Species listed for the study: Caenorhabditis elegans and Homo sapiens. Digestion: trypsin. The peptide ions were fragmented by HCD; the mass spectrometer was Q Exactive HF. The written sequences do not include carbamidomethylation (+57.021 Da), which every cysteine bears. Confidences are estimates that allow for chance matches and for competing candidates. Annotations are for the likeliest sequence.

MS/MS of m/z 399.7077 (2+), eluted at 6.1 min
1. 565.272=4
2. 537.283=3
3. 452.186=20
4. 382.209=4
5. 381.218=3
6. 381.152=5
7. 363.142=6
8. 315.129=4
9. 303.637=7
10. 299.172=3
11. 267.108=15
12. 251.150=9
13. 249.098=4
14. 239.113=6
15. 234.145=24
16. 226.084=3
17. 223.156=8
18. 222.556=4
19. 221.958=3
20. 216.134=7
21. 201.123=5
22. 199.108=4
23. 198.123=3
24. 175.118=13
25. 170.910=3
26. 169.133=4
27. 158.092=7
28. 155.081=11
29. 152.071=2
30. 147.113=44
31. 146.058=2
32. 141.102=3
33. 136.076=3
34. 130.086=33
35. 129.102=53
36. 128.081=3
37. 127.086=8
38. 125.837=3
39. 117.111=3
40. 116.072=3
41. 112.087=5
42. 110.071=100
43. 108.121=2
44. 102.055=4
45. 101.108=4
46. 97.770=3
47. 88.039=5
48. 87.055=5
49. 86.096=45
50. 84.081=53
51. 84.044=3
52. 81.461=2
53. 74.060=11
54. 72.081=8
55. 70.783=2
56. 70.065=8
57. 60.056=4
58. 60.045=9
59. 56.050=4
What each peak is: 147.113 = y1, 234.145 = y2, 267.108 = b2, 381.152 = b3, 452.186 = b4, 565.272 = b5, 129.102 = y1-H2O, 130.086 = y1-NH3, 216.134 = y2-H2O, 201.123 = y4-NH3²⁺, 249.098 = b2-H2O, 363.142 = b3-H2O, 239.113 = a2, 299.172 = int(NAL), 315.129 = int(ENA), 60.045 = Imm-S, 84.044 = Imm-E-H2O, 84.081 = Imm-K-NH3, 86.096 = Imm-L/I, 87.055 = Imm-N, 101.108 = Imm-K, 102.055 = Imm-E, 110.071 = Imm-H
Top hit: HENALSK, probability 0.95
PTMs: none
Chemical formula: C33H55N11O12
Theoretical neutral mass: 797.4032 Da
Precursor error: -2.9 ppm
Share of listed intensity explained: 73%
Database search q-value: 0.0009
Protein match: Coiled-coil domain-containing protein 138 (CCDC138, Q96M89)
Precursor neutral mass: 797.401 Da
Stretches of unproven order: H1-E2